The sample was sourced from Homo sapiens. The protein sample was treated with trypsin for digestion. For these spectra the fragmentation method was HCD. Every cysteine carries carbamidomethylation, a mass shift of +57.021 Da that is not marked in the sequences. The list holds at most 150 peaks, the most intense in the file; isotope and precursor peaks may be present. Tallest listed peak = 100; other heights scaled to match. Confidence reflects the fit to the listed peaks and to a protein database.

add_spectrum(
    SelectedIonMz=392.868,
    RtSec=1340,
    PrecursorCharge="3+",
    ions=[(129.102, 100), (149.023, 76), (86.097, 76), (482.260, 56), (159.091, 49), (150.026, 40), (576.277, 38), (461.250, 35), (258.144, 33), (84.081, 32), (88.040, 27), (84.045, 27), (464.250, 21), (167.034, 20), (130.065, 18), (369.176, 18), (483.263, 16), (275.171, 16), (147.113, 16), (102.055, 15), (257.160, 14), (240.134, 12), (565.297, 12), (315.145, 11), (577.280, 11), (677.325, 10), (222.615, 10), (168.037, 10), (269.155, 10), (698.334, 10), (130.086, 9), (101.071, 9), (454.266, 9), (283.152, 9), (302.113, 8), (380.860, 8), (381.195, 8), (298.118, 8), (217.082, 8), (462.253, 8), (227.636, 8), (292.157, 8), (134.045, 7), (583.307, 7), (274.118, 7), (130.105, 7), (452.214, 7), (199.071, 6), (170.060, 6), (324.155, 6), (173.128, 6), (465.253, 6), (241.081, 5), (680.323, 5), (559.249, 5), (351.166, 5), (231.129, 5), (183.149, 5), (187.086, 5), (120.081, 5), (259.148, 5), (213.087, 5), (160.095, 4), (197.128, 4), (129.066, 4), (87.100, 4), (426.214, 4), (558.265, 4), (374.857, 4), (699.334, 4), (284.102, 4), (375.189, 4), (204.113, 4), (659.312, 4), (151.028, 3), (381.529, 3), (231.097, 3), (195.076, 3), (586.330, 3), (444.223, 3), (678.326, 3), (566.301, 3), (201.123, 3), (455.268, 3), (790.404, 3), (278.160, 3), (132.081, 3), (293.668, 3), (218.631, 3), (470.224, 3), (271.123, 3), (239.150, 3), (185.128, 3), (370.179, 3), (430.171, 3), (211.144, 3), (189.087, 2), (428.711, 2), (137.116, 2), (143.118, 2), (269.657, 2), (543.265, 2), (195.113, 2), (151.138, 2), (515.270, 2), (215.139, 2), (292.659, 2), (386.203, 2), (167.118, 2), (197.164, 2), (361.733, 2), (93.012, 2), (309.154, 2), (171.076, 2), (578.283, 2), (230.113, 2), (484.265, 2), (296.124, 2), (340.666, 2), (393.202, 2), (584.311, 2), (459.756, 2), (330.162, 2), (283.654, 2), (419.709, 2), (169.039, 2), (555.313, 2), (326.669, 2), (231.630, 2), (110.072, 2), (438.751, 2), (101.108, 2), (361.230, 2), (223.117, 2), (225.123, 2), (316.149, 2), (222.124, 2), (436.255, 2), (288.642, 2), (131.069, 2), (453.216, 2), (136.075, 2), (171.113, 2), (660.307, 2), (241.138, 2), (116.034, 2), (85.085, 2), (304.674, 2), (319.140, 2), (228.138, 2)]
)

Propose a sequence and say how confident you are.
* EEKLTDWQK, 0.99

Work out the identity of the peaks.
84.045: E-18 immonium
84.081: K-17 immonium
85.085: K-17 immonium iso1
86.097: L/I immonium
87.100: L/I immonium iso1
88.040: D immonium
101.071: Q immonium
101.108: K immonium
102.055: a1
129.102: y1-18
130.086: y1-17
130.105: y1-18 iso1
147.113: y1
159.091: W immonium
160.095: W immonium iso1
189.087: internal TD-28
197.128: internal LT-18
199.071: internal TD-18
215.139: internal LT
217.082: internal TD
222.615: y3-17^2
223.117: y3-17^2 iso1
231.097: a2
231.129: y3^2
231.630: y3^2 iso1
241.081: b2-18
257.160: y2-18
258.144: y2-17
259.148: y2-17 iso1
274.118: internal DW-28
275.171: y2
288.642: y4^2
292.157: b5-18^2
292.659: b5-18^2 iso1
302.113: internal DW
315.145: internal WQ
316.149: internal WQ iso1
330.162: y5-18^2
369.176: b3-18
370.179: b3-18 iso1
430.171: internal DWQ
444.223: y3-17
459.756: y7^2
461.250: y3
462.253: y3 iso1
482.260: b4-18
483.263: b4-18 iso1
484.265: b4-18 iso2
515.270: y8-18^2
558.265: y4-18
559.249: y4-17
576.277: y4
577.280: y4 iso1
578.283: y4 iso2
583.307: b5-18
584.311: b5-18 iso1
659.312: y5-18
677.325: y5
678.326: y5 iso1
698.334: b6-18
699.334: b6-18 iso1
790.404: y6

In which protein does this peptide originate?
RNA-binding protein 10 (RBM10, P98175), residues 750 to 758.

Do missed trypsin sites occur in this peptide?
1, after K3.

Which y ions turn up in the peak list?
y1, y2, y3, y4, y5, y6 and y7.